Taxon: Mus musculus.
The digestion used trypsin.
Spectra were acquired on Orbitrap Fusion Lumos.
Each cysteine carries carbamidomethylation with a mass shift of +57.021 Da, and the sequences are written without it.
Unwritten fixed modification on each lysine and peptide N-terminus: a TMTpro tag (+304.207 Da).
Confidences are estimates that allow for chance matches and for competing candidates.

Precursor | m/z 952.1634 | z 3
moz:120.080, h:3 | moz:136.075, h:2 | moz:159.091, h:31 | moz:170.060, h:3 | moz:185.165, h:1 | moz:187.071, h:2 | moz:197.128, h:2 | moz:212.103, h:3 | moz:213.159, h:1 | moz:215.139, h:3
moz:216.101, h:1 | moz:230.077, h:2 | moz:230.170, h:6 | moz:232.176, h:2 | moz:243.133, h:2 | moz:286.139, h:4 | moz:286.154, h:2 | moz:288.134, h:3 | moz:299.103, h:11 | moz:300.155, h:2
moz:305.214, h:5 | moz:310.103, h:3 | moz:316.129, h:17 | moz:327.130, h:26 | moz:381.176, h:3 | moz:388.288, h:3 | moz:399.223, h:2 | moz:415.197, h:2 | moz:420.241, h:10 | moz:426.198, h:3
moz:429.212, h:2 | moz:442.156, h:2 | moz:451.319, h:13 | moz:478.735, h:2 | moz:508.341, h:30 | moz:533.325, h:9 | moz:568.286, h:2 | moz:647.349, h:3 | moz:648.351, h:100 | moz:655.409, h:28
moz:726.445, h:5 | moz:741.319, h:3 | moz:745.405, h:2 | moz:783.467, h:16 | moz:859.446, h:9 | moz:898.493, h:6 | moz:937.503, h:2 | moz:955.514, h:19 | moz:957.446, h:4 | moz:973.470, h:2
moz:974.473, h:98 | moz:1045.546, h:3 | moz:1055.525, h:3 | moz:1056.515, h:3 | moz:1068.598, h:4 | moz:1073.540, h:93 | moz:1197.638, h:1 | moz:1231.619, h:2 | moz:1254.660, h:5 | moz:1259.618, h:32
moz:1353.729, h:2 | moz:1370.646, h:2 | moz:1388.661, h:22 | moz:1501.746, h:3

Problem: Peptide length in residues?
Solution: 21 amino acid residues.

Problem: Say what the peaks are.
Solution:
451.319 y1 +K
508.341 y2 +G
655.409 y3 +F
726.445 y4 +A
783.467 y5 +G
898.493 y6 +D
955.514 y7 +G
1068.598 y8 +L
1197.638 y9 +E
1254.660 y10 +G
1353.729 y11 +V
420.241 b1 +D
533.325 b2 +L
648.351 b3 +D
745.405 b4 +P
859.446 b5 +N
974.473 b6 +D
1073.540 b7 +V
1259.618 b8 +W
1388.661 b9 +E
1501.746 b10 +I
937.503 y7-H2O
957.446 b6-NH3
1056.515 b7-NH3
1370.646 b9-H2O
1045.546 a7
1231.619 a8
185.165 int. IV-CO
187.071 int. GE
212.103 int. PN
213.159 int. IV
215.139 int. EI-CO
230.077 int. ND
243.133 int. EI
286.139 int. VGE
286.154 int. VW
288.134 int. WE-CO
300.155 int. GEL
316.129 int. WE
327.130 int. DPN
399.223 int. EIVG
415.197 int. VWE
426.198 int. PNDV
429.212 int. WEI
442.156 int. DPND
741.319 int. PNDVWE
120.080 imm F
159.091 imm W
305.214 intact tag

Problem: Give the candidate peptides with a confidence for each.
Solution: DLDPNDVWEIVGELGDGAFGK [99%]